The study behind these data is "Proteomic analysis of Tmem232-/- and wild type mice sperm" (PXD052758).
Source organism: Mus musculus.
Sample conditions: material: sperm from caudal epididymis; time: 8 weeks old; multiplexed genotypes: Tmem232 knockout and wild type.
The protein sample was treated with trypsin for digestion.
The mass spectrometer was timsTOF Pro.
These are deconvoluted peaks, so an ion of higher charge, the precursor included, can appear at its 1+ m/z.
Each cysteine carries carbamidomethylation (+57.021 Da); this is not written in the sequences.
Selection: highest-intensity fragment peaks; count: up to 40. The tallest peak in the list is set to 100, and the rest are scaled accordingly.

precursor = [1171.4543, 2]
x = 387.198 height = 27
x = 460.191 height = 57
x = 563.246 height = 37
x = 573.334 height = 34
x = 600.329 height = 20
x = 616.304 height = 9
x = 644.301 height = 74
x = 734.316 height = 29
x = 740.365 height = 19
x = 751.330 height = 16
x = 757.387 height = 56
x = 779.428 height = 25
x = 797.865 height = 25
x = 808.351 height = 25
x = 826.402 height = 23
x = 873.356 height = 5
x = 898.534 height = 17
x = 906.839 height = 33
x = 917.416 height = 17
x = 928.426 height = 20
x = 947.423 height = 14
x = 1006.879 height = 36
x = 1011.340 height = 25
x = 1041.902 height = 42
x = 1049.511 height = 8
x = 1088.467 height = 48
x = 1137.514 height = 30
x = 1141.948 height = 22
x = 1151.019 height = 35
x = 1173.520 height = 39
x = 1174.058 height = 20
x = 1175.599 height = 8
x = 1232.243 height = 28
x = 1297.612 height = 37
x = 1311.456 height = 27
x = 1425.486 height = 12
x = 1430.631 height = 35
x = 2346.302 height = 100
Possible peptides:
1. CVAEALLCNGQDDCGDGSDER(+0.98) [35%]
2. CVAEALLCNGQ(+0.98)DDCGDGSDER [15%]
3. CVAEALLCN(+0.98)GQDDCGDGSDER [10%]
4. none of these [40%]
Positional isomers that this scan does not fully resolve.
Measured neutral mass: 2340.894 Da
Peaks accounted for, assuming the first: y9 at 1011.340, y12 at 1311.456, y13 at 1425.486, y19++ at 1041.902, b4 at 460.191, b6 at 644.301, b7 at 757.387, b8 at 917.416, b10 at 1088.467